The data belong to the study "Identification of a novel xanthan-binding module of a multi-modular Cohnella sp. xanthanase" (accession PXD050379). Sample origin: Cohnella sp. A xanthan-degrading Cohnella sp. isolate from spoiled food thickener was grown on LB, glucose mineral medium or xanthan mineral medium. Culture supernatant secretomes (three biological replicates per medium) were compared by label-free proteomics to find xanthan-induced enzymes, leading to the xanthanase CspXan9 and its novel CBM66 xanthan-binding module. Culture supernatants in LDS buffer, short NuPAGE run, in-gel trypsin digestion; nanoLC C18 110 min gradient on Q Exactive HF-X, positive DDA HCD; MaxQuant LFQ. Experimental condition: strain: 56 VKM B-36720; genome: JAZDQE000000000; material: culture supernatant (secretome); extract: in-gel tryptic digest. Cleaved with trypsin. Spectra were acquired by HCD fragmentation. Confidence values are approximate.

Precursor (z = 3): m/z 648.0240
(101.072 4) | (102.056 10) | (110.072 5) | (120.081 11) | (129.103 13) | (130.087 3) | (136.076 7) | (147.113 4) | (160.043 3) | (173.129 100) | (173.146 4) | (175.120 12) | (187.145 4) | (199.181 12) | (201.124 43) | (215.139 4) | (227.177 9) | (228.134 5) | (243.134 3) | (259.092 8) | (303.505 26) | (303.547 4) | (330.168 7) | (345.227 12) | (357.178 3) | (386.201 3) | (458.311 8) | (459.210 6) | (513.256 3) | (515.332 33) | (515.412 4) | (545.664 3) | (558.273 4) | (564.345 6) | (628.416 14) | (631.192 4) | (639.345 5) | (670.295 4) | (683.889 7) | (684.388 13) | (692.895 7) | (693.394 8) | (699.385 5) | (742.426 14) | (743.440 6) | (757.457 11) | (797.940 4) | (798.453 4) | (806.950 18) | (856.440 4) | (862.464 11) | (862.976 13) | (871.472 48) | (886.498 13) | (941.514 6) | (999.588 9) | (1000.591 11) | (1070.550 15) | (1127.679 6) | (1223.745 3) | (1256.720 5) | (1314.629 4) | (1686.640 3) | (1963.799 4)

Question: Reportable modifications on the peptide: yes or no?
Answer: Negative.

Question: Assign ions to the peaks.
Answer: [(175.120, "y1 +R"), (345.227, "y3 +GL"), (458.311, "y4 +L"), (515.332, "y5 +G"), (628.416, "y6 +L"), (757.457, "y7 +E"), (886.498, "y8 +E"), (999.588, "y9 +L"), (1127.679, "y10 +K"), (564.345, "y10(2+)"), (1256.720, "y11 +E"), (692.895, "y12(2+) +Q"), (742.426, "y13(2+) +V"), (806.950, "y14(2+) +E"), (871.472, "y15(2+) +E"), (201.124, "b2 +SL"), (330.168, "b3 +E"), (459.210, "b4 +E"), (558.273, "b5 +V"), (1314.629, "b11"), (683.889, "y12-18(2+)"), (684.388, "y12-17(2+)"), (797.940, "y14-18(2+)"), (862.464, "y15-18(2+)"), (173.129, "a2"), (215.139, "int(LE-28)"), (228.134, "int(VQ)"), (243.134, "int(LE)"), (259.092, "int(EE)"), (357.178, "int(EVQ)"), (386.201, "int(QEK)"), (101.072, "immonium Q"), (102.056, "immonium E"), (693.394, "y12(2+) 13C"), (1000.591, "y9 13C")]

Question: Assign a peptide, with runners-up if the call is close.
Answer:
#1 SLEEVQEKLEELGLGLR [99%]